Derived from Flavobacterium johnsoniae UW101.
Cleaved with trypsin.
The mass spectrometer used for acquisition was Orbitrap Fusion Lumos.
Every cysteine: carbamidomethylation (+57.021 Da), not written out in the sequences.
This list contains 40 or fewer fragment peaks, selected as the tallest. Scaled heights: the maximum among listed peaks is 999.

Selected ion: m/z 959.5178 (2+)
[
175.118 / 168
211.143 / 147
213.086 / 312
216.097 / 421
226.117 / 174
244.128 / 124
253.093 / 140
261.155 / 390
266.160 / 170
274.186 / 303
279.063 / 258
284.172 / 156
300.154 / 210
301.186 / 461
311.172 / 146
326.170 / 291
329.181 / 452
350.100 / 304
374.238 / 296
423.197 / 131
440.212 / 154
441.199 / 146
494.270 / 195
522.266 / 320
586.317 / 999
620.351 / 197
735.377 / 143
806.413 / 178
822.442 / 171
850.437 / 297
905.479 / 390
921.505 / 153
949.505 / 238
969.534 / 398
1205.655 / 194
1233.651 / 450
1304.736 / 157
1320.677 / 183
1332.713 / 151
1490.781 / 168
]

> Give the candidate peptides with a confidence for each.
1. SAGIVGIDHVGINVPDLNK, probability 99%

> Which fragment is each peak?
| m/z | ion |
|---|---|
| 586.32 | y5 |
| 301.19 | a4 |
| 329.18 | b4 |
| 1233.65 | b13 |
| 216.10 | b3 |
| 969.53 | y9 |
| 261.16 | y2 |
| 213.09 | int(PD) |
| 850.44 | b9 |
| 374.24 | y3 |
| 326.17 | int(PDL) |
| 949.51 | b10 |
| 1205.66 | y11 |
| 1320.68 | y12 |
| 822.44 | a9 |
| 1490.78 | y14 |
| 440.21 | int(PDLN) |
| 921.51 | a10 |
| 1332.71 | b14 |
| 311.17 | b4-H2O |
| 253.09 | int(DH) |
| 423.20 | int(GIDH) |
| 244.13 | y2-NH3 |

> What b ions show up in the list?
b3, b4, b9, b10, b13 and b14.

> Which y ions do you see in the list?
y2, y3, y5, y9, y11, y12 and y14.